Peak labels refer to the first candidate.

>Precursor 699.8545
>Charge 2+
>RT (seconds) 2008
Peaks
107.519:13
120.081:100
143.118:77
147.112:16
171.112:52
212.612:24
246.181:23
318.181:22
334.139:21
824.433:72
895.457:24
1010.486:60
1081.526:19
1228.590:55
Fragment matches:
- 147.11: y1
- 246.18: y2
- 824.43: y7
- 895.46: y8
- 1010.49: y9
- 1081.53: y10
- 1228.59: y11
- 171.11: b2
- 318.18: b3
- 143.12: a2
- 334.14: int FAD
- 120.08: immonium F
Suggested sequence: AVFADAPQHTDVK (0.99)
Share of listed intensity explained: 94%
Bonds covered: 7 of 12
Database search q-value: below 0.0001

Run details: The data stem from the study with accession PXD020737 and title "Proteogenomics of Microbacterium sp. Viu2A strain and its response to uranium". Derived from Microbacterium sp. Conditions of this sample: strain: Viu2A. The digest was prepared with trypsin. MS/MS acquired on Q Exactive HF.